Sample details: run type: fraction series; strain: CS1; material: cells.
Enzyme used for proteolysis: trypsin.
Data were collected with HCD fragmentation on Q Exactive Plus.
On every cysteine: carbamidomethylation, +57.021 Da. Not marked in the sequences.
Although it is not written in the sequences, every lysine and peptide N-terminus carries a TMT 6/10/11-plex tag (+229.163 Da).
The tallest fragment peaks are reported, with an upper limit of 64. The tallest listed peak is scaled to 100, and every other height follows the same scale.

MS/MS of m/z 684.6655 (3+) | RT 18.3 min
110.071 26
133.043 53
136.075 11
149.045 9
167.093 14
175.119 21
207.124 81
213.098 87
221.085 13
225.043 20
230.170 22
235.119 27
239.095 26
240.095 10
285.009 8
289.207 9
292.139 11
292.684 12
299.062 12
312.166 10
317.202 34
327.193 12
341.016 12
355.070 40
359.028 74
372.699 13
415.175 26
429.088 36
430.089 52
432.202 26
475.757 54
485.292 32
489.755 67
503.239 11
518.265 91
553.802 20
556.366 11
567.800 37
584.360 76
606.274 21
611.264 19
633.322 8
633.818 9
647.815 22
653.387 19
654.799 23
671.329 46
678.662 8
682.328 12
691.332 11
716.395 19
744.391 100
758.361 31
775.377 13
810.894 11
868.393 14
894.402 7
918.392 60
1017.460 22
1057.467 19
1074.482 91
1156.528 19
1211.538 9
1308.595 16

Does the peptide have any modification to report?
No modifications to list.

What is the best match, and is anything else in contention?
SPAVCPHGVCSPAAPCR, 0.99

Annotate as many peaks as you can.
y1 175.119 | y3 432.202 | y4 503.239 | y6 671.329 | y7 758.361 | y8 918.392 | y9 1017.460 | y10 1074.482 | y11 1211.538 | y11++ 606.274 | y12 1308.595 | y12++ 654.799 | y16++ 868.393 | b1 317.202 | b3 485.292 | b4 584.360 | b5 744.391 | b7++ 489.755 | b8++ 518.265 | b9++ 567.800 | b10++ 647.815 | b11++ 691.332 | b13++ 775.377 | b14++ 810.894 | y3-NH3 415.175 | b11-H2O++ 682.328 | a1 289.207 | a4 556.366 | a5 716.395 | prec-H2O+++ 678.662 | int PH-CO 207.124 | int PH 235.119 | int PHG 292.139 | imm. H 110.071 | imm. C(cam) 133.043 | cleaved tag 230.170

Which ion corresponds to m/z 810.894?
m/z 810.894 corresponds to b14++, i.e. the first 14 residues (SPAVCPHGVCSPAA), charge 2+.

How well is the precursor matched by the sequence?
A theoretical m/z of 684.6640 puts the error at +2.2 ppm.

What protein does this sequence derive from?
P-type Zn(2+) transporter (DQK91_01210, A0A6P1ZMR0), residues 88 to 104; the same sequence is also encoded elsewhere (other genes: 1).

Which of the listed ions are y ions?
y1, y3, y4, y6, y7, y8, y9, y10, y11, y12 and y16.